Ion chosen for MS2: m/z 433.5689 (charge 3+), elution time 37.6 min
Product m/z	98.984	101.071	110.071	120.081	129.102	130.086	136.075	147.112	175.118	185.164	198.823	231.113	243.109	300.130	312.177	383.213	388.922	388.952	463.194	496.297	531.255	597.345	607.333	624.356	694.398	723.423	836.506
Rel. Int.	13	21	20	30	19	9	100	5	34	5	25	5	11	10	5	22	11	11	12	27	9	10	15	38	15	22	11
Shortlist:
* YGNQLVQLAHR: 0.99
Mods: none
Chemical formula: C57H91N19O16
Monoisotopic mass: 1297.6891 Da
Precursor mass error: -3.3 ppm
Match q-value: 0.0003
Species: Bos taurus
Marked peaks: 101.071: immonium Q | 110.071: immonium H | 136.075: immonium Y | 175.118: y1 | 243.109: internal NQ | 300.130: internal GNQ | 312.177: y2 | 383.213: y3 | 463.194: b4 | 496.297: y4 | 607.333: y5-NH3 | 624.356: y5 | 723.423: y6 | 836.506: y7

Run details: Organism of origin: Bos taurus. The study asks how infection with the parasite Theileria annulata changes the protein cargo of extracellular vesicles released by host cells. EV were isolated from a bovine lymphosarcoma cell line (BL20) and the same line infected in vitro with T. annulata (TBL20), with six biological replicates each, and compared by label-free proteomics. Conditions of this sample: strain: TBL20 (BL20 infected with Theileria annulata Hissar); material: extracellular vesicles from culture supernatant; treatment: Theileria annulata infection; time: 12 hours conditioning; medium: RPMI with 20% EV-depleted fetal calf serum; extract: ultracentrifugation EV pellet, tryptic digest. Protease: trypsin. The peptides were measured on Q Exactive.